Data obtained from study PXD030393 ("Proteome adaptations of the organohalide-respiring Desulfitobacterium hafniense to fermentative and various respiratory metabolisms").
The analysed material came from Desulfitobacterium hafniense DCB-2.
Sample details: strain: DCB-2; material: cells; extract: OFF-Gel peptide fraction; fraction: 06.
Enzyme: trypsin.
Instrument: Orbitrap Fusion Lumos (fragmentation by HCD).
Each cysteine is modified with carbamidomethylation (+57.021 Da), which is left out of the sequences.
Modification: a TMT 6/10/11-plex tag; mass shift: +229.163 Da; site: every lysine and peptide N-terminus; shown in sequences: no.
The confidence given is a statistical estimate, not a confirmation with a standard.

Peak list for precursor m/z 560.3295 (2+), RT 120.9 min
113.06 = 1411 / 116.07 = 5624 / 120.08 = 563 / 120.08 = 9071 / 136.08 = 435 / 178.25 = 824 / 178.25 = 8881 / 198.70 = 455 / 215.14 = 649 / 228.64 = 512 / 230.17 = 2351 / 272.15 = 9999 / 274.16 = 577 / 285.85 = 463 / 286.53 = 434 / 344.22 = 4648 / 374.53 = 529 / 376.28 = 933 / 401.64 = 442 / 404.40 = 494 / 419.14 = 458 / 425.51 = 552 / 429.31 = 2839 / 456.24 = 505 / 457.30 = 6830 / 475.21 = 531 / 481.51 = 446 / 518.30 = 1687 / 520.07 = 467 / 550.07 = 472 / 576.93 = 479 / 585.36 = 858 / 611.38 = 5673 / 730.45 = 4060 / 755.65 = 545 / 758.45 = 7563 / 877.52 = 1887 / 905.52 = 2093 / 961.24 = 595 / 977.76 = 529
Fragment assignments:
y1 +P 116.07
y2 +V 215.14
b1 +N 344.22
b2 +I 457.30
b4 +PG 611.38
b5 +F 758.45
b6 +F 905.52
a2 429.31
a5 730.45
a6 877.52
Imm-F 120.08
tag ion 230.17
Assignment: NIPGFFVP
Confidence: near certain
Modified residues: only the fixed ones
Theoretical neutral mass: 1118.6327 Da
Precursor error: +10.5 ppm
Intensity explained: 60%
Protein: Serine-type D-Ala-D-Ala carboxypeptidase (Dhaf_2716, B8FWD0)
Position in protein: 345-352
Species: Desulfitobacterium hafniense
Precursor neutral mass: 1118.644 Da
Peptide ends: one end was not made by the enzyme